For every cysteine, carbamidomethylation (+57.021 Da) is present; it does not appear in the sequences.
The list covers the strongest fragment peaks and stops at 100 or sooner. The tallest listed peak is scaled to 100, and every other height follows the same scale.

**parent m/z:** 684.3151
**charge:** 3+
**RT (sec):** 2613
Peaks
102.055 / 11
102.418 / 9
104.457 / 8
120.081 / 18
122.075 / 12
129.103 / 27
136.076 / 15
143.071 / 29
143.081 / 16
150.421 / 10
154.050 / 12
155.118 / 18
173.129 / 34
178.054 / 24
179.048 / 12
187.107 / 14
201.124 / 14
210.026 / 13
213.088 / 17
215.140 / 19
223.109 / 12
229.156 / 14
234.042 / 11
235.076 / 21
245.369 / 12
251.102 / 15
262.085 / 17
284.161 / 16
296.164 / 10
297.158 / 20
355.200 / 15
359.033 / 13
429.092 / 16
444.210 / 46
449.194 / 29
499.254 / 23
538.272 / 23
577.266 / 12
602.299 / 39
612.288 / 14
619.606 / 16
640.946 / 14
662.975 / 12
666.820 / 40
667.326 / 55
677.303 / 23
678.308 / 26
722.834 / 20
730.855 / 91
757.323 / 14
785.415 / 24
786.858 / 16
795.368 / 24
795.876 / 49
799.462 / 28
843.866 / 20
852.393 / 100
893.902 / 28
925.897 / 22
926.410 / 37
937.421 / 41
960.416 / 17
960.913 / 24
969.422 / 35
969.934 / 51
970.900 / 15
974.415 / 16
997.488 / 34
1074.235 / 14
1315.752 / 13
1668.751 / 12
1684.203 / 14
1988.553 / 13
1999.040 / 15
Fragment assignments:
449.194  y3 +CNR
677.303  y5 +ID
538.272  y8^2 +RLE
602.299  y9^2 +Q
666.820  y10^2 +E
730.855  y11^2 +Q
795.368  y12^2 +E
852.393  y13^2 +N
925.897  y14^2 +M[+15.9949]
969.422  y15^2 +S
201.124  b2 +LS
786.858  y12-NH3^2
843.866  y13-NH3^2
937.421  y15-CH4SO^2
960.416  y15-H2O^2
960.913  y15-NH3^2
284.161  b3-CH4SO
173.129  a2
678.308  p-H2O^3
102.055  E immonium
667.326  y10^2+i
Candidates:
* LSM[+15.9949]NEQEQRLEIDCNR: very high
Mods: oxidation on M3
Formula: C80H135N27O32S2
Calculated monoisotopic mass: 2049.9208 Da
Precursor mass error: +1.3 ppm
Matched intensity: 42%
Measured neutral mass: 2049.923 Da
Order not shown by the fragments: R9-E11, I12-D13, C14-R16

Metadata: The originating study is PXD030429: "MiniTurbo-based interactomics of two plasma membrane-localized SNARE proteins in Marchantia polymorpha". The specimen is from Marchantia polymorpha. Proteins were cut into peptides with trypsin. MS/MS on Q Exactive, fragmentation by HCD.